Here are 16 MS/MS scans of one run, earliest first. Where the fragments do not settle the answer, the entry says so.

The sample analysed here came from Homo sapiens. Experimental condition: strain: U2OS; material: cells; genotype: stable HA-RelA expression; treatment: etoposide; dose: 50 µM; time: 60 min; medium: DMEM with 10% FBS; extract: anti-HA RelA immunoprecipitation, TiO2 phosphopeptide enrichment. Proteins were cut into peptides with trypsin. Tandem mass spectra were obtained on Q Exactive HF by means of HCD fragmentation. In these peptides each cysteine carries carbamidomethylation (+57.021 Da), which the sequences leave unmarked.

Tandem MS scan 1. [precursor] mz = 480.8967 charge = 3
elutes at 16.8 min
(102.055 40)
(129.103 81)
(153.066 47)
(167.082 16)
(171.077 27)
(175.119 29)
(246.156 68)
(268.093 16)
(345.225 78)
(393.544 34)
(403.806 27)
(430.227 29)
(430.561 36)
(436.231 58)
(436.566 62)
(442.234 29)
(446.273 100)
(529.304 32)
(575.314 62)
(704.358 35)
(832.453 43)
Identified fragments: y1 at 175.119, y2 at 246.156, y3 at 345.225, y4 at 446.273, y5 at 575.314, y6 at 704.358, y7 at 832.453, y9^2 at 529.304, a1 at 102.055
Candidates:
#1 ESS[+79.9663]PKKEETVAR	85%
#2 ES[+79.9663]SPKKEETVAR	15%
Positional isomers that this scan does not fully resolve.
Calculated monoisotopic mass: 1439.6657 Da
Precursor error: +1.8 ppm
From protein: Male-specific lethal 1 homolog (MSL1, Q68DK7)
Protein positions: 448-459

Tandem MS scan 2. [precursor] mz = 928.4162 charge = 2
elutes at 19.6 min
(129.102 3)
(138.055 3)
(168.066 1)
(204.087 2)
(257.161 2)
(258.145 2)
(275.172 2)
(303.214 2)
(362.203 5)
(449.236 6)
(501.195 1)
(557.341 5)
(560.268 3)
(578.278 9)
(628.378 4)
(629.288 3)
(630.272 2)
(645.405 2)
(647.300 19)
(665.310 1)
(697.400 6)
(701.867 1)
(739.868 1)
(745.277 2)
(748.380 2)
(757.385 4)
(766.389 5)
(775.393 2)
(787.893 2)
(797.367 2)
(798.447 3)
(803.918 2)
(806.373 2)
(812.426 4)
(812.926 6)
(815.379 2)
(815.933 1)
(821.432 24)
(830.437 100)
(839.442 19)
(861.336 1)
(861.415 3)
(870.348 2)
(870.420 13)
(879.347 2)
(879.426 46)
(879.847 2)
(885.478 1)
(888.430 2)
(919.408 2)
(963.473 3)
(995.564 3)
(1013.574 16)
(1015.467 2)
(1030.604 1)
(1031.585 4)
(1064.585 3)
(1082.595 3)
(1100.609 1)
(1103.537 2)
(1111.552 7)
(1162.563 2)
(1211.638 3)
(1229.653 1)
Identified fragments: y2 at 275.172, y3 at 362.203, y4 at 449.236, y5 at 578.278, y6 at 745.277, b5 at 557.341, b6 at 628.378, b10 at 1111.552, y1-H2O at 129.102, y2-H2O at 257.161, y2-NH3 at 258.145, y5-H2O at 560.268, y6-H3PO4 at 647.300, y7-H3PO4 at 775.393, y9-H3PO4 at 963.473, b7-H3PO4 at 697.400, b8-H3PO4 at 798.447, b9-H3PO4 at 885.478, b10-H3PO4 at 1013.574, b15-H3PO4^2 at 806.373, prec-H3PO4^2 at 879.426, prec-H2O^2 at 919.408
Candidates:
#1 LSSLRAS[+79.9663]TSKS[+79.9663]ESSQK	70%
#2 LSSLRAS[+79.9663]TSKSES[+79.9663]SQK	20%
Positional isomers that this scan does not fully resolve.
From protein: Small ribosomal subunit protein eS6 (RPS6, P62753)
Protein positions: 234-249

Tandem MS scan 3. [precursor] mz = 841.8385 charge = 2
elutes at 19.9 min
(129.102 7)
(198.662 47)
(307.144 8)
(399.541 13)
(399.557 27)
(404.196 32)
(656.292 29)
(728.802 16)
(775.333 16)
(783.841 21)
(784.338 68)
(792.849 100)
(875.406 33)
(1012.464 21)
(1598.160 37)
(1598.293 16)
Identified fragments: y2 at 307.144, y3 at 404.196, y7 at 875.406, y8 at 1012.464, y1-H2O at 129.102, y11-H3PO4^2 at 656.292, prec-H3PO4^2 at 792.849
Candidates:
#1 CLS[+79.9663]ETHGEREPCK	65%
#2 CLSET[+79.9663]HGEREPCK	25%
Positional isomers that this scan does not fully resolve.
From protein: E3 SUMO-protein ligase CBX4 (CBX4, O00257)
Protein positions: 413-425

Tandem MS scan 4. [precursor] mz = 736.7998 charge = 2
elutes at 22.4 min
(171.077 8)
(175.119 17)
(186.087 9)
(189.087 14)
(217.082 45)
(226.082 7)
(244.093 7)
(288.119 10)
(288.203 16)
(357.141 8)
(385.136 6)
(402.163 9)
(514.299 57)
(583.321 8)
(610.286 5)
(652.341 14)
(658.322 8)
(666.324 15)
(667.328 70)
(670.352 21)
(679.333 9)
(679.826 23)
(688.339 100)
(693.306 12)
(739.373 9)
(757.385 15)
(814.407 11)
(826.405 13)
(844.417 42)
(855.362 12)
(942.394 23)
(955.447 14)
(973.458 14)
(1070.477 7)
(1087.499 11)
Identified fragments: y1 at 175.119, y2 at 288.203, y4 at 514.299, y7 at 855.362, y8 at 942.394, b2 at 217.082, b3 at 288.119, b4 at 402.163, y5-H3PO4 at 583.321, y6-H3PO4 at 670.352, y7-H3PO4 at 757.385, y8-H3PO4 at 844.417, y9-H3PO4 at 973.458, y10-H3PO4 at 1087.499, b4-NH3 at 385.136, a2 at 189.087, int(AN) at 186.087, int(NE-H2O) at 226.082, int(NE) at 244.093
Candidates:
#1 TDANESSSS[+79.9663]PEIR	98%
Calculated monoisotopic mass: 1471.5828 Da
Precursor error: +1.5 ppm
From protein: Lethal(3)malignant brain tumor-like protein 3 (L3MBTL3, Q96JM7)
Protein positions: 617-629

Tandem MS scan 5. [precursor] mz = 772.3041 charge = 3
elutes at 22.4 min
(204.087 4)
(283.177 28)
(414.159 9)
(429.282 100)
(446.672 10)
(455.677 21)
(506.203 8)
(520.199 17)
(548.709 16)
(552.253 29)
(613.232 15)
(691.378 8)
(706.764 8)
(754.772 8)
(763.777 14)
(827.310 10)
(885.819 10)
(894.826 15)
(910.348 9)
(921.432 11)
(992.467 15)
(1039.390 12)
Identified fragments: y4 at 429.282, y6 at 691.378, y8 at 921.432, y9 at 992.467, b4 at 552.253, b6 at 827.310, b6^2 at 414.159, b7-H3PO4 at 910.348, b7-H3PO4^2 at 455.677, b8-H3PO4 at 1039.390, b8-H3PO4^2 at 520.199, b9-H3PO4^2 at 548.709, b10-H3PO4^2 at 613.232, b13-H3PO4^2 at 763.777, b15-H3PO4^2 at 894.826, int(PGK) at 283.177
Candidates:
#1 EREHCDT[+79.9663]EGEADDFDPGKK	98%
Calculated monoisotopic mass: 2313.8845 Da
Precursor error: +2.6 ppm
From protein: Bromodomain-containing protein 9 (BRD9, Q9H8M2)
Protein positions: 97-115

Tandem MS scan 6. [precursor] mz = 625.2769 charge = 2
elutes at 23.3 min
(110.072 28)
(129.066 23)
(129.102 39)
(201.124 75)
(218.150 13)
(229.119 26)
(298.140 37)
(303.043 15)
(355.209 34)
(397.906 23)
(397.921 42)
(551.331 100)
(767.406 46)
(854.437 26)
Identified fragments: y2 at 218.150, y3 at 355.209, y5 at 551.331, y7 at 767.406, y8 at 854.437, b2 at 229.119, y1-H2O at 129.102, b3-H3PO4 at 298.140, a2 at 201.124, H immonium at 110.072
Candidates:
#1 DLS[+79.9663]SSEPVHAK	98%
Calculated monoisotopic mass: 1248.5387 Da
Precursor error: +0.4 ppm
From protein: Nucleolar complex protein 3 homolog (NOC3L, Q8WTT2)
Protein positions: 113-123

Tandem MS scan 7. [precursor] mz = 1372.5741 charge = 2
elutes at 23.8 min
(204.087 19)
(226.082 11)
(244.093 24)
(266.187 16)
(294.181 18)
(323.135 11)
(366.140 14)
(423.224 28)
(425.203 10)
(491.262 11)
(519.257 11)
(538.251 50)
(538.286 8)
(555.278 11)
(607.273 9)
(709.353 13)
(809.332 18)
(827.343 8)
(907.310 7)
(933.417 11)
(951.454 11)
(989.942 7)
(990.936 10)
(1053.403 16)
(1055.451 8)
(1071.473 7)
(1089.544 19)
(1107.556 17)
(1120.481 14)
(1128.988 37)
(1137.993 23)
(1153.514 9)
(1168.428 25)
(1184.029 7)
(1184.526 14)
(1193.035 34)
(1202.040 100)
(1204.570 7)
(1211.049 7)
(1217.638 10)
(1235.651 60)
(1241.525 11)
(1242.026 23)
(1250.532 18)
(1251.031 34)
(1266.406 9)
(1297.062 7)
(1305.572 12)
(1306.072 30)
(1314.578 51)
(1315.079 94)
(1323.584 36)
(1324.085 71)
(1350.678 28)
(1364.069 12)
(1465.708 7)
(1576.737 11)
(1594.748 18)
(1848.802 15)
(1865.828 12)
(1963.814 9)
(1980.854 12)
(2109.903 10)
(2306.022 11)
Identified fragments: y3 at 425.203, y4 at 538.286, y6 at 709.353, y8 at 951.454, y9 at 1107.556, y10 at 1235.651, y11 at 1350.678, y12 at 1465.708, y13 at 1594.748, y16 at 1963.814, y21^2 at 1251.031, b2 at 244.093, y9-H2O at 1089.544, y10-H2O at 1217.638, y13-H2O at 1576.737, y16-H3PO4 at 1865.828, y16-H3PO4^2 at 933.417, y17-H3PO4 at 1980.854, y17-H3PO4^2 at 990.936, y18-H3PO4 at 2109.903, y18-H3PO4^2 at 1055.451, y20-H3PO4 at 2306.022, y20-H3PO4^2 at 1153.514, y21-H3PO4^2 at 1202.040, b2-H2O at 226.082, b3-H2O at 323.135, b5-H2O at 519.257, b22-H3PO4^2 at 1250.532, prec-H3PO4^2 at 1323.584, prec-NH3^2 at 1364.069, int(PPV) at 294.181, int(PPVE) at 423.224, int(PPVED) at 538.251, prec-H3PO4^2 iso1 at 1324.085
Candidates:
#1 ENPPVEDS[+79.9663]SDEDDKRNQGNLYDK	75%
#2 ENPPVEDSS[+79.9663]DEDDKRNQGNLYDK	25%
Positional isomers that this scan does not fully resolve.
From protein: Dolichyl-diphosphooligosaccharide--protein glycosyltransferase subunit STT3B (STT3B, Q8TCJ2)
Protein positions: 491-513

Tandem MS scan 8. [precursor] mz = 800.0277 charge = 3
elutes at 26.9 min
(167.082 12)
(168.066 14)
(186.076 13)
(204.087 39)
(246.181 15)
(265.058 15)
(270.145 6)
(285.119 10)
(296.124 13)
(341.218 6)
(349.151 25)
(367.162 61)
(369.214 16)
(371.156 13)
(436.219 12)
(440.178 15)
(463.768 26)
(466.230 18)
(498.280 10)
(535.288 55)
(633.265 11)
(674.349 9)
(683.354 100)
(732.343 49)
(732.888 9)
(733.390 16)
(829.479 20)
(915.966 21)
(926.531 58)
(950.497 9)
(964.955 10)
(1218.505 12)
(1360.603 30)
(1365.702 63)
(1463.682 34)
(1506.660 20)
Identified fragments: y2 at 246.181, y7 at 829.479, y8 at 926.531, y8^2 at 463.768, y13 at 1463.682, y13^2 at 732.343, y9-H3PO4^2 at 498.280, y13-H3PO4 at 1365.702, y13-H3PO4^2 at 683.354, y14-H3PO4^2 at 732.888, b3-H2O at 285.119, int(PS[+79.9663]) at 265.058, int(PTA) at 270.145, int(PTAV) at 369.214, int(PASD) at 371.156, int(PS[+79.9663]PTAV) at 633.265, y14-H3PO4^2 iso1 at 733.390
Candidates:
#1 SSQPS[+79.9663]PTAVPASDS[+79.9663]PPTKQEVK	65%
#2 SS[+79.9663]QPSPTAVPASDS[+79.9663]PPTKQEVK	10%
#3 S[+79.9663]SQPSPTAVPASDS[+79.9663]PPTKQEVK	10%
Positional isomers that this scan does not fully resolve.
From protein: MAP7 domain-containing protein 1 (MAP7D1, Q3KQU3)
Protein positions: 112-133

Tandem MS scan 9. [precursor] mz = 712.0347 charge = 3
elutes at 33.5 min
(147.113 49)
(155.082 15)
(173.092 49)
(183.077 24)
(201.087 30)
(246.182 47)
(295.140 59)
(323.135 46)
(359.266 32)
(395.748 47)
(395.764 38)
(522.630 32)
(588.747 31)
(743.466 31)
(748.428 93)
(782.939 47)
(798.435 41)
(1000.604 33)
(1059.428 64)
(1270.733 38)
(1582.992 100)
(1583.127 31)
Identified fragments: y1 at 147.113, y2 at 246.182, y3 at 359.266, y7 at 743.466, y9 at 1000.604, y12 at 1270.733, y14^2 at 748.428, b2 at 201.087, y15-H3PO4^2 at 782.939, b2-H2O at 183.077, a2 at 173.092
Candidates:
#1 EATGLS[+79.9663]PQAAQEKDGIVIVK	90%
Calculated monoisotopic mass: 2133.0719 Da
Precursor error: +4.9 ppm
From protein: Zinc finger protein with KRAB and SCAN domains 1 (ZKSCAN1, P17029)
Protein positions: 8-27

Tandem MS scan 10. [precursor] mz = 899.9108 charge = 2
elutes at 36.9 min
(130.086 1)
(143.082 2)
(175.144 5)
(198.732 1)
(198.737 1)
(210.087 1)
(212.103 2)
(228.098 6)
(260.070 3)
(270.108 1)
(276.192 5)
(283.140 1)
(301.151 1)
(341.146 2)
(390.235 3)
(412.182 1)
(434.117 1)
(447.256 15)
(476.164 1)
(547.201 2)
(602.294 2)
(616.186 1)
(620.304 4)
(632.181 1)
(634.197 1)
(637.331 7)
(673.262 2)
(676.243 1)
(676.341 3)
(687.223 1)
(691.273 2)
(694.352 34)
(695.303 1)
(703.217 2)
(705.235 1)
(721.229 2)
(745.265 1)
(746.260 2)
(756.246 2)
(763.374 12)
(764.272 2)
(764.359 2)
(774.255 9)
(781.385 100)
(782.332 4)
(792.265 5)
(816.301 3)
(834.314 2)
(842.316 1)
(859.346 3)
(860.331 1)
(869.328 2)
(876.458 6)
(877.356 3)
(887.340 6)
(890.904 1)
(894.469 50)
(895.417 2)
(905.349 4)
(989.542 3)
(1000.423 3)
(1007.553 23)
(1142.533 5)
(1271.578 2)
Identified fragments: y6 at 781.385, y7 at 894.469, b7 at 834.314, b8 at 905.349, y1-NH3 at 130.086, y6-H2O at 763.374, y6-NH3 at 764.359, y7-H2O at 876.458, b7-H2O at 816.301, b8-H2O at 887.340, b9-H2O at 1000.423, a8 at 877.356, prec-H2O^2 at 890.904
Candidates:
#1 [-17.0265]-QGT[+79.9663]EAQRALDEFRSK	50%
#2 [-17.0265]-QGTEAQRALDEFRS[+79.9663]K	5%
Positional isomers that this scan does not fully resolve.

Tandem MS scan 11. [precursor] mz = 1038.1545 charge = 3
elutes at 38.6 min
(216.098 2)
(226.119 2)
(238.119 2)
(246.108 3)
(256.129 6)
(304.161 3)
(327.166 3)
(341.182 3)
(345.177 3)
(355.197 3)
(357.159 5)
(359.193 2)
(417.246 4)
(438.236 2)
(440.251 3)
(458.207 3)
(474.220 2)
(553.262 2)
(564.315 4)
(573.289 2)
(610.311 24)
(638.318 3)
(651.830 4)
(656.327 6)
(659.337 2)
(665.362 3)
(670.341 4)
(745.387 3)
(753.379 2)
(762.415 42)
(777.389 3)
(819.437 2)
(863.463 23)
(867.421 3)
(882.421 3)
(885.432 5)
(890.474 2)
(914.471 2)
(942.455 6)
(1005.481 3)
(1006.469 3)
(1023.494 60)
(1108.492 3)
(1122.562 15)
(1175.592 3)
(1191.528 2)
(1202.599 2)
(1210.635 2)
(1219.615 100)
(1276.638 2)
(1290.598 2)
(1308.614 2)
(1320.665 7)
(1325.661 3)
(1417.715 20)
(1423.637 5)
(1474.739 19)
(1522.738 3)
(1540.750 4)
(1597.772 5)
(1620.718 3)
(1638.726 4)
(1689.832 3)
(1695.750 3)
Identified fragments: y2 at 304.161, y3 at 417.246, y4 at 564.315, y5 at 665.362, y6 at 762.415, y7 at 863.463, y8 at 1023.494, y9 at 1122.562, y10 at 1219.615, y10^2 at 610.311, y11 at 1320.665, y12 at 1417.715, y13 at 1474.739, y15 at 1689.832, b4 at 345.177, b6 at 573.289, b10 at 1108.492, b12 at 1308.614, b13 at 1423.637, b15 at 1638.726, b16 at 1695.750, y6-NH3 at 745.387, y8-NH3 at 1006.469, y10-NH3 at 1202.599, y11-H2O^2 at 651.830, b3-H2O at 226.119, b4-H2O at 327.166, b5-H2O at 440.251, b7-H3PO4 at 656.327, b8-H3PO4 at 753.379, b9-H3PO4 at 882.421, b11-H2O at 1191.528, b12-H3PO4 at 1210.635, b12-H2O at 1290.598, b13-H3PO4 at 1325.661, b15-H3PO4 at 1540.750, b15-H2O at 1620.718, b16-H3PO4 at 1597.772, int(SQ) at 216.098, int(GPT-H2O) at 238.119, int(SGT) at 246.108, int(GPT) at 256.129, int(EKT-H2O) at 341.182, int(PEK) at 355.197, int(PVC) at 357.159, int(EKT) at 359.193, int(TPVC) at 458.207, int(PEKTVD) at 670.341
Candidates:
#1 VSGTLDT[+79.9663]PEKTVDSQGPTPVCTPTFLER	99%
Calculated monoisotopic mass: 3111.4472 Da
Precursor error: -1.8 ppm
From protein: MKI67 FHA domain-interacting nucleolar phosphoprotein (NIFK, Q9BYG3)
Protein positions: 217-244

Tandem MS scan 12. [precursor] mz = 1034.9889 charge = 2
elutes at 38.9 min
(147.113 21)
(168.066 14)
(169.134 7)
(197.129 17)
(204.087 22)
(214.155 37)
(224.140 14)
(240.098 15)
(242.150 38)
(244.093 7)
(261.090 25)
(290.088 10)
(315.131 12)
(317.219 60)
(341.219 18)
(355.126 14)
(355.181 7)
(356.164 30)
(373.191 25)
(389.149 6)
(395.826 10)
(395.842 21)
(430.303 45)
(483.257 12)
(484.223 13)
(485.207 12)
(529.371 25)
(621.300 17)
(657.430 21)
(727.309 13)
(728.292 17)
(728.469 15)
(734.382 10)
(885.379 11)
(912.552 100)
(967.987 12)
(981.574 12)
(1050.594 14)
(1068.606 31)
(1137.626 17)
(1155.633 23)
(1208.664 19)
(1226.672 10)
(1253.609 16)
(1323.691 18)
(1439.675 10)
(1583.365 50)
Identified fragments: y1 at 147.113, y3 at 317.219, y4 at 430.303, y5 at 529.371, y6 at 657.430, y7 at 728.469, y9 at 912.552, y12 at 1253.609, y14 at 1439.675, b2 at 242.150, b3 at 373.191, y10-H3PO4 at 981.574, y11-H3PO4 at 1068.606, y12-H3PO4 at 1155.633, y13-H3PO4 at 1226.672, b2-H2O at 224.140, b3-H2O at 355.181, b3-NH3 at 356.164, b4-H2O at 484.223, b4-NH3 at 485.207, b6-H2O at 727.309, b6-NH3 at 728.292, b8-H2O at 885.379, a2 at 214.155, int(QD) at 244.093, int(ME) at 261.090, int(QDA) at 315.131, int(QVI) at 341.219, int(MEQ) at 389.149, int(PSAQV) at 483.257
Candidates:
#1 QLMEQDASSS[+79.9663]PSAQVIGLK	95%
Calculated monoisotopic mass: 2067.9548 Da
Precursor error: +4.1 ppm
From protein: Oxysterol-binding protein-related protein 3 (OSBPL3, Q9H4L5)
Protein positions: 363-381

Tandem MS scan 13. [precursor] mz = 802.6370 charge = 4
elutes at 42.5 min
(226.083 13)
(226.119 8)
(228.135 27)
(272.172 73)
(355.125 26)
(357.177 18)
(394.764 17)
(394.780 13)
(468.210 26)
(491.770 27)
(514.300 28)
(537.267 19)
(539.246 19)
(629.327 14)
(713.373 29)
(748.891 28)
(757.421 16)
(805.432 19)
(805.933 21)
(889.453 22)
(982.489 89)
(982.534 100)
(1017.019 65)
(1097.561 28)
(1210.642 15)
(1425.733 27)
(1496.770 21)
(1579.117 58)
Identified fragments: y2 at 272.172, y4 at 514.300, y5 at 629.327, y6 at 757.421, y8 at 982.534, y8^2 at 491.770, y9 at 1097.561, y10 at 1210.642, y12 at 1425.733, y12^2 at 713.373, y13 at 1496.770, y13^2 at 748.891, y14^2 at 805.432, b2 at 228.135, b3 at 357.177, y18-H3PO4^2 at 1017.019, int(PQ) at 226.119, y14^2 iso1 at 805.933
Candidates:
#1 NLESSTGFQIPS[+79.9663]QELASQIDPQKDIEPR	85%
Calculated monoisotopic mass: 3206.5133 Da
Precursor error: +1.8 ppm
From protein: Zinc finger protein 281 (ZNF281, Q9Y2X9)
Protein positions: 796-823

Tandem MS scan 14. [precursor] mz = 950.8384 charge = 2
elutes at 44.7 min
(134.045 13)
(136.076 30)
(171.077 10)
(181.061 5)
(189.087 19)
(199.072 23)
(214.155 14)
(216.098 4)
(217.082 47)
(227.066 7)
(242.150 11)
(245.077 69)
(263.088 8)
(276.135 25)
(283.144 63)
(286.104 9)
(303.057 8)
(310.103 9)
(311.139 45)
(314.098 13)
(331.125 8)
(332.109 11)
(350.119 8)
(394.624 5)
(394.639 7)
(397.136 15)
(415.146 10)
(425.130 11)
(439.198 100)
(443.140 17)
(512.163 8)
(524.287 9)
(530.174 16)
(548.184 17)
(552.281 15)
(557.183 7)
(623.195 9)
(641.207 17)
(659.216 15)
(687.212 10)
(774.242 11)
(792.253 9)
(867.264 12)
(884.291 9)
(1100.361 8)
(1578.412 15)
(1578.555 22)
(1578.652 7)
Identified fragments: y1 at 134.045, y2 at 263.088, y3 at 350.119, b2 at 311.139, b3 at 439.198, b4 at 552.281, y2-H2O at 245.077, y3-H2O at 332.109, y5-H3PO4 at 548.184, y7-H3PO4 at 792.253, a2 at 283.144, a4 at 524.287, int(ES-CO) at 189.087, int(ES-H2O) at 199.072, int(QI-CO) at 214.155, int(SQ) at 216.098, int(ES) at 217.082, int(QI) at 242.150, int(FQ) at 276.135, int(SQD) at 331.125, Y immonium at 136.076
Candidates:
#1 YFQISQDEDES[+79.9663]ESED	90%
#2 YFQIS[+79.9663]QDEDESESED	5%
Positional isomers that this scan does not fully resolve.
Calculated monoisotopic mass: 1899.6571 Da
Precursor error: +2.7 ppm
From protein: Ribosomal protein eL22-like (RPL22L1, Q6P5R6)
Protein positions: 108-122

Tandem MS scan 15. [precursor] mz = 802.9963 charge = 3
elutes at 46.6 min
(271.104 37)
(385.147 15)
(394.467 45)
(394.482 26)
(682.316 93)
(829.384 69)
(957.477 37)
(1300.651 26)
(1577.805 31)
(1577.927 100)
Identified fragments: y2 at 271.104, y3 at 385.147, y6 at 682.316, y7 at 829.384, y8 at 957.477, y11 at 1300.651
Candidates:
#1 SGSS[+79.9663]S[+79.9663]PDSEITELKFPSINHD	20%
#2 SGSSS[+79.9663]PDS[+79.9663]EITELKFPSINHD	20%
#3 SGS[+79.9663]SS[+79.9663]PDSEITELKFPSINHD	15%
#4 S[+79.9663]GSSS[+79.9663]PDSEITELKFPSINHD	10%
Positional isomers that this scan does not fully resolve.

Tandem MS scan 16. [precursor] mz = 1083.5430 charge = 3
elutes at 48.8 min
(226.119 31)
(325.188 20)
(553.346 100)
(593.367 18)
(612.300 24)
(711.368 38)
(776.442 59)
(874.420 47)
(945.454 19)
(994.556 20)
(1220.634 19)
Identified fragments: y5 at 553.346, y8 at 874.420, y9 at 945.454, b6 at 612.300, b7 at 711.368, y8-H3PO4 at 776.442, y26-H3PO4^2 at 1220.634, int(PQ) at 226.119, int(PQV) at 325.188, int(PPVSLV) at 593.367
Candidates:
#1 AEVSPQVPPVSLVSGGLSPAMDGQAPGS[+79.9663]PPALR	60%